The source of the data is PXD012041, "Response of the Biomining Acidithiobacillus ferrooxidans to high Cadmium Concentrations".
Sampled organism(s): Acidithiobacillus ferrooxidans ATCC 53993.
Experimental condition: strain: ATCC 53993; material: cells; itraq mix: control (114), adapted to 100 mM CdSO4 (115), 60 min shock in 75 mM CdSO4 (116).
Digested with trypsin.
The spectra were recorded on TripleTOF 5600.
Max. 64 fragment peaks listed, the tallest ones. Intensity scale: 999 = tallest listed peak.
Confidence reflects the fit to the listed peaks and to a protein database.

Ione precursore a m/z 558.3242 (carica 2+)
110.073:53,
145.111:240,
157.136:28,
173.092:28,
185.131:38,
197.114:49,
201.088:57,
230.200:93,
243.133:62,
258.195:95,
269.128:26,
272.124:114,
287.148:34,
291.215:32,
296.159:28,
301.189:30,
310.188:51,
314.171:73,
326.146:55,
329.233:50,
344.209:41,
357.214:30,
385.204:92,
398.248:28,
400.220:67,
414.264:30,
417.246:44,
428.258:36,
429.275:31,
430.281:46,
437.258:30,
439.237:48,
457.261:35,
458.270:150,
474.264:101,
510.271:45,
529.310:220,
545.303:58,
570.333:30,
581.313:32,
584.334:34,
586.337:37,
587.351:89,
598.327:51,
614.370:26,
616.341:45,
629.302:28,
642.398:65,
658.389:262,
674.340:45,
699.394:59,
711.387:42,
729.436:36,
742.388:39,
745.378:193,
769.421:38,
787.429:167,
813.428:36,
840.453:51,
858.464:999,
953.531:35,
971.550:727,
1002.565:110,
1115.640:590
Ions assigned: 145.111 is whole tag | 173.092 is internal-AE-28 | 201.088 is internal-AE | 230.200 is a1 | 243.133 is y2-18 | 258.195 is b1 | 272.124 is internal-AEA | 296.159 is internal-EAI-18 | 314.171 is internal-EAI | 329.233 is b2 | 398.248 is internal-AIGR | 400.220 is y3-17 | 417.246 is y3 | 428.258 is b7^2 | 430.281 is a3 | 458.270 is b3 | 474.264 is y4 | 529.310 is b4 | 570.333 is y5-17 | 587.351 is y5 | 642.398 is b5 | 658.389 is y6 | 769.421 is y7-18 | 787.429 is y7 | 840.453 is y8-18 | 858.464 is y8
ID: (+144.10)-IAEAIGREL
Match confidence: 0.99
Formula: C46[13C]3H86N13[15N]O15; Monoisotopic mass: 1114.6468 Da; Cleavages seen: 7 of 8; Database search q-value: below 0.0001